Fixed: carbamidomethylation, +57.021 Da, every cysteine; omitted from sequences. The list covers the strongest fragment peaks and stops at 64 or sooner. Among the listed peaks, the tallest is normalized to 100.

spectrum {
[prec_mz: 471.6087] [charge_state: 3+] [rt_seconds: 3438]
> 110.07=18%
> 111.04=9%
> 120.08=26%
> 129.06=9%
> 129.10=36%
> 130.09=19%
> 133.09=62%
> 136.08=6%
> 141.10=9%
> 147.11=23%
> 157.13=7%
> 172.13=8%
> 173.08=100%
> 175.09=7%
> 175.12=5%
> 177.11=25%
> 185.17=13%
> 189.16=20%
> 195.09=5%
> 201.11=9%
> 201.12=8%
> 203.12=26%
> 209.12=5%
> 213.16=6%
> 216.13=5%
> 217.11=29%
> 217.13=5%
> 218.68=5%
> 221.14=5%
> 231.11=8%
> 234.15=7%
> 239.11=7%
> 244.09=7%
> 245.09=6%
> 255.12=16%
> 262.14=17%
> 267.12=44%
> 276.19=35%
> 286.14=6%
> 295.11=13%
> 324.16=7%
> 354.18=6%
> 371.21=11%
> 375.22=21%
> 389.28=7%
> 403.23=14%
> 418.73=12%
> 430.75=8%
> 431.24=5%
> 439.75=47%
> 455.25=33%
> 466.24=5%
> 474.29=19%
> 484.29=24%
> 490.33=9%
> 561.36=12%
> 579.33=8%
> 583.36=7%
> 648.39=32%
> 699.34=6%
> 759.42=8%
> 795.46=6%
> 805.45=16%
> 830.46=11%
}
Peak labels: 129.10 (y1-H2O); 130.09 (y1-NH3); 147.11 (y1); 262.14 (y2); 354.18 (b2-NH3); 371.21 (b2); 375.22 (y3); 474.29 (y4); 484.29 (b3); 583.36 (b4); 759.42 (y7); 830.46 (y8)
Call: K(+114.04)QLVAGDIVLDK (99%)
Molecular formula: C62H109N17O20
Theoretical neutral mass: 1411.8035 Da
Explained intensity: 20%
Bonds covered: 8 of 11
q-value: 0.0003
Organism: Homo sapiens
Precursor neutral mass: 1411.804 Da

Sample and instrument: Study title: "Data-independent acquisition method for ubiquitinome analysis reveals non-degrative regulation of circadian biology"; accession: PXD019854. Sample organism: Homo sapiens. Recorded for this sample: strain: U2OS; material: cells; treatment: MG132 (proteasome inhibitor); dose: 10 µM; time: 4 h; medium: DMEM with 10% fetal bovine serum; extract: diGly (K-ε-GG) antibody enrichment; fraction: pool P2. Proteins were subjected to digestion with trypsin. Instrument: Q Exactive; fragmentation: HCD.